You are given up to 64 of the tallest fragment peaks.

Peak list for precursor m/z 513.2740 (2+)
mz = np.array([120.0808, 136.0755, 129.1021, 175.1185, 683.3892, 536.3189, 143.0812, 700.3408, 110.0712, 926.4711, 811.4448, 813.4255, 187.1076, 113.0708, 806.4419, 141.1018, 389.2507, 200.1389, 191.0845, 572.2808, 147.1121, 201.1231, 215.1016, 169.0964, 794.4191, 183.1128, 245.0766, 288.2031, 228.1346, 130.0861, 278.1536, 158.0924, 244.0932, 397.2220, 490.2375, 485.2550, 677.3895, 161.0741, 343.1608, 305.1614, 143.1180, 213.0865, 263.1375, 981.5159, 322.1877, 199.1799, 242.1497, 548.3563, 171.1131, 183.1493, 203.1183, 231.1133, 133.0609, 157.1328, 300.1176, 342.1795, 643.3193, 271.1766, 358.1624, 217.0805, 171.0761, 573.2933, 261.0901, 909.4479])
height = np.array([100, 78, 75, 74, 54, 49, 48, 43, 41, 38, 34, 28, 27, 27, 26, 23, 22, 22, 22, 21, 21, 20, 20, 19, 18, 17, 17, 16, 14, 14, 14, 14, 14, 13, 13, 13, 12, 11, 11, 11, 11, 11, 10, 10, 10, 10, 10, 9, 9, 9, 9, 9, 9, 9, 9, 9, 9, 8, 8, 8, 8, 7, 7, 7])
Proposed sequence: VDQFFTLR (0.99)
Mods: none | Chemical formula: C48H72N12O13 | Monoisotopic mass: 1024.5342 Da | Error: -0.7 ppm | Intensity explained: 37% | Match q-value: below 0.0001 | Source protein: S-adenosylmethionine:tRNA ribosyltransferase-isomerase (queA, Q1LJ60) | Precursor neutral mass: 1024.533 Da | Order not fixed by the main ion series: none
What each peak is: 120.08 -> imm(F), 175.12 -> y1, 683.39 -> y5, 536.32 -> y4, 926.47 -> y7, 811.44 -> y6, 187.11 -> a2, 389.25 -> y3, 215.10 -> b2, 794.42 -> y6-17, 288.20 -> y2, 158.09 -> y1-17, 397.22 -> y6-18^2, 343.16 -> b3, 271.18 -> y2-17, 909.45 -> y7-17

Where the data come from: Species of origin: Cupriavidus metallidurans CH34. Recorded for this sample: medium: Tris-buffered mineral salt medium with sodium gluconate. Protease: trypsin. Fragmentation: HCD; instrument: Orbitrap Exploris 480.